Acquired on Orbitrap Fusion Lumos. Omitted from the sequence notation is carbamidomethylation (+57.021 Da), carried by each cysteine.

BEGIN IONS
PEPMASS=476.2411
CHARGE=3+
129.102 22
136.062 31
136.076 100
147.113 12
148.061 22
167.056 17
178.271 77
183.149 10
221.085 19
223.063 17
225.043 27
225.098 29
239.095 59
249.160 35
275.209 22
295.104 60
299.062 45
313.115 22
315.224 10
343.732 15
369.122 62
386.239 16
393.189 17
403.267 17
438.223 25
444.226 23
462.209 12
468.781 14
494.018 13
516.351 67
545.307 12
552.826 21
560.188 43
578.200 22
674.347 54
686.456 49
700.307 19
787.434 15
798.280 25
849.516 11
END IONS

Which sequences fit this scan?
SHS[Phospho]VSYGLLQKK (prob. 95%)

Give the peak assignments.
y1-H2O (129.102); immonium Y (136.076); y1 (147.113); b2 (225.098); y2 (275.209); y5 2+ (315.224); y6 2+ (343.732); y3-NH3 (386.239); b4-H3PO4 (393.189); y3 (403.267); y8 2+ (468.781); y4 (516.351); y10-H3PO4 2+ (552.826); b5-H2O (560.188); b5 (578.200); y6 (686.456); b7-H3PO4 (700.307); b7 (798.280); y7 (849.516)